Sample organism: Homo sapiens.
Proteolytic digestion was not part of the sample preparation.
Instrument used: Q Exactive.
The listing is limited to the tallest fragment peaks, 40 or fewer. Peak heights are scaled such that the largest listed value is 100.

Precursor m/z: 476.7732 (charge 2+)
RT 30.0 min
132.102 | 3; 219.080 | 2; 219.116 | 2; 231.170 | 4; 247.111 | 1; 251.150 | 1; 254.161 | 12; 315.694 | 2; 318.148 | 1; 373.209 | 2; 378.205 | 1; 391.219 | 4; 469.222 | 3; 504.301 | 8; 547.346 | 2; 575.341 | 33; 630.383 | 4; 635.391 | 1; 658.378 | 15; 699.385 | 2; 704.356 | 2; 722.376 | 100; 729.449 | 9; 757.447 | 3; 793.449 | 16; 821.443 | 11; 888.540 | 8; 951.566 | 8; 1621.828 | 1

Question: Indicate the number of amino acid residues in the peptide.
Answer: Residue count: 8.

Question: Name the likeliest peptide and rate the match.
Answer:
1) RPHLAM[+15.9949]VL - very high, 99%

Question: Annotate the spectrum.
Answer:
b6	722.38
b5	575.34
a7	793.45
b6-CH4SO	658.38
b2	254.16
b7	821.44
b4	504.30
y2	231.17
b3	391.22
b7-CH4SO	757.45
y1	132.10
HLAM[+15.9949] internal	469.22
M[+15.9949]V-CO internal	219.12
y6	699.39
AM[+15.9949] internal	219.08
a5	547.35
b3-H2O	373.21
y3	378.21
y6-CH4SO	635.39
AM[+15.9949]V internal	318.15
M[+15.9949]V internal	247.11
HL internal	251.15

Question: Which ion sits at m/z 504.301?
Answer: At m/z 504.301: b4, corresponding to the first 4 residues (RPHL), charge 1+.